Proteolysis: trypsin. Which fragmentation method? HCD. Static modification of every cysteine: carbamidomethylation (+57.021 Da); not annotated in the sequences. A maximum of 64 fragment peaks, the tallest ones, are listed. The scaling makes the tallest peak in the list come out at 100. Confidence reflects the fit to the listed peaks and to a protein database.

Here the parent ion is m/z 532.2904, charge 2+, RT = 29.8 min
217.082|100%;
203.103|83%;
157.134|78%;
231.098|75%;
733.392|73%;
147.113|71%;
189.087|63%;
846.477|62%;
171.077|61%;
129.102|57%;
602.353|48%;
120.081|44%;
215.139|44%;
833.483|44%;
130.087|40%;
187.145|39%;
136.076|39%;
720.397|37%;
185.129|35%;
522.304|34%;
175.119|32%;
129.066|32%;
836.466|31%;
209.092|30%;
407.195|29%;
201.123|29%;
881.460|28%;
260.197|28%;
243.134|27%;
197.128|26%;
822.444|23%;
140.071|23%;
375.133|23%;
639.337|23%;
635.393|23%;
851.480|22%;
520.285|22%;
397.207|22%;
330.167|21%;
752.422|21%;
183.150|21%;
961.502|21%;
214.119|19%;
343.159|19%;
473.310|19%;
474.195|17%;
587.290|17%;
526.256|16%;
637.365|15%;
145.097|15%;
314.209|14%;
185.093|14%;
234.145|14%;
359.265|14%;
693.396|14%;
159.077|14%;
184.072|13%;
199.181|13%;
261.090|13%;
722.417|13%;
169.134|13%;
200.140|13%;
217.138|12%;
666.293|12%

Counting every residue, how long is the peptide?
It has 9 residues.

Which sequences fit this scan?
TELSIIMEK
Certainty: 0.99
Runners-up: n/a

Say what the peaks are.
a2	203.10
b2	231.10
y1	147.11
y1-H2O	129.10
y7	833.48
y1-NH3	130.09
y6	720.40
y3	407.20
y4	520.29
Further peaks fit a co-eluting peptide: TDLMENVIK [z=2] - b2 217.08, y2 260.20, b3 330.17, y3 359.27, y4 473.31, y5 602.35, y6 733.39, y7 846.48, y8 961.50